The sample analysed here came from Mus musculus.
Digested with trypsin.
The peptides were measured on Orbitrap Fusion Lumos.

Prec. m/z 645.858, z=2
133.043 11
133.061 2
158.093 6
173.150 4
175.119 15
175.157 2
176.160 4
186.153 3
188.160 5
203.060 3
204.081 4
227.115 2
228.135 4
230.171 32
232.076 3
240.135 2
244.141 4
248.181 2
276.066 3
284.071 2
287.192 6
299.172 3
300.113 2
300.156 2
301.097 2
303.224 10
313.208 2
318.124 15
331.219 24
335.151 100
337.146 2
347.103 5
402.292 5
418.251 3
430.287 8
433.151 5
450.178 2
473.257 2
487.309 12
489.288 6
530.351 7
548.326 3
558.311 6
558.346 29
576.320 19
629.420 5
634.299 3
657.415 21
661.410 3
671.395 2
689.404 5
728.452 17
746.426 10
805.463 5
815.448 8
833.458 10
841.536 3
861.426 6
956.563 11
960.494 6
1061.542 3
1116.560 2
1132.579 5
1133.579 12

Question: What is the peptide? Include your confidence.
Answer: [TMT6plex]-TVGAVALDC[Carbamidomethyl]R, probability 99%

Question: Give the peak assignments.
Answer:
133.043 → imm C(cam)
158.093 → y1-NH3
175.119 → y1
228.135 → int VGA
230.171 → intact tag
276.066 → int DC[Carbamidomethyl]
299.172 → int GAVA
300.156 → int ALD
303.224 → a1
318.124 → y2-NH3
331.219 → b1
335.151 → y2
402.292 → a2
430.287 → b2
433.151 → y3-NH3
450.178 → y3
487.309 → b3
530.351 → a4
558.346 → b4
629.420 → a5
634.299 → y5
657.415 → b5
728.452 → b6
841.536 → b7
861.426 → y8
956.563 → b8
960.494 → y9